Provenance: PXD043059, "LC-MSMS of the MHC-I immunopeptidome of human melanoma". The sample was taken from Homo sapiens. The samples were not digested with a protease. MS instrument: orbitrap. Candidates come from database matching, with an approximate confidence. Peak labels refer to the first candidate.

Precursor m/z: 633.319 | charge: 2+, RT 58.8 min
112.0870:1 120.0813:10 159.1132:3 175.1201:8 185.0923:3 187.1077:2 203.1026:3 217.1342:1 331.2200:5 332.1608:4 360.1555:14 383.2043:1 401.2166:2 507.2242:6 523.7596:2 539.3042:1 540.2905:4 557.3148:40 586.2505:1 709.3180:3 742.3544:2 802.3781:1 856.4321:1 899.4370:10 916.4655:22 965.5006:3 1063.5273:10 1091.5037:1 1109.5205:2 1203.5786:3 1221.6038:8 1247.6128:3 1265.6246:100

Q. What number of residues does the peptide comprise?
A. 10 residues in total.

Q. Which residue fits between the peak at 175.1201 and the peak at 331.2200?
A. The gap is 156.0999, which matches arginine (R), residue mass 156.1011.

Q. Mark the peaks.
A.
prec+	1265.6246
y4+	557.3148
y7+	916.4655
internal PFD	360.1555
y8+	1063.5273
y7-NH3+	899.4370
imm. F	120.0813
y1+	175.1201
internal FPFD	507.2242
y2+	331.2200
b3-H2O+	332.1608
y4-NH3+	540.2905
b2+	203.1026
b6+	709.3180
b2-H2O+	185.0923
internal PFDPER	742.3544
y8-NH3++	523.7596
b9+	1091.5037
internal PFDPE	586.2505
internal PER	383.2043
y4-H2O+	539.3042
imm. R-NH3	112.0870
y6-NH3+	802.3781

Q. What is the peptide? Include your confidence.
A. TTFPFDPERR [99%]

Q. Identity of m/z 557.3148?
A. It is y4+ at m/z 557.3148: the last 4 residues (PERR), charge 1+.